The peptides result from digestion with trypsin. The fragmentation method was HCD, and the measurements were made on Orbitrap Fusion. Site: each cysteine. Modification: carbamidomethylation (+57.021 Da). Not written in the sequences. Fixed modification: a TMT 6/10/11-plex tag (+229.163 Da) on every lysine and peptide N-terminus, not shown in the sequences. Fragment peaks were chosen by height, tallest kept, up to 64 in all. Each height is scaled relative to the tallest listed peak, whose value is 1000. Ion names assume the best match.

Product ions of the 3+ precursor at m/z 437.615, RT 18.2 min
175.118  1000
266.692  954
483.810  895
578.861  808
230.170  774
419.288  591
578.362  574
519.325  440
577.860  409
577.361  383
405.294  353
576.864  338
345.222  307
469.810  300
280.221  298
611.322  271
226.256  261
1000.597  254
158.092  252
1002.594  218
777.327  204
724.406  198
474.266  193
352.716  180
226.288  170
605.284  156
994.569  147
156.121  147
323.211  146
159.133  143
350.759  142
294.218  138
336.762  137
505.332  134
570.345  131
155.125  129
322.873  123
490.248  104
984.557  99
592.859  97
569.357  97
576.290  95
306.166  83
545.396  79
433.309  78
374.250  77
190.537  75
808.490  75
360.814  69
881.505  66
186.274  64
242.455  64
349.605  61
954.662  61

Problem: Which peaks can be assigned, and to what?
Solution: 175.12 y1 +R, 345.22 y3 +AV, 474.27 y4 +E, 611.32 y5 +H, 306.17 y5++, 724.41 y6 +L, 294.22 b1++ +K, 350.76 b2++ +L, 419.29 b3++ +H, 483.81 b4++ +E, 519.33 b5++ +A, 158.09 y1-NH3, 230.17 whole tag

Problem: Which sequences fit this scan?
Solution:
1. KLHEAVR (98%)

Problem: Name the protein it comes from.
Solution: Cullin-4A (CUL4A, Q13619), residues 65 to 71.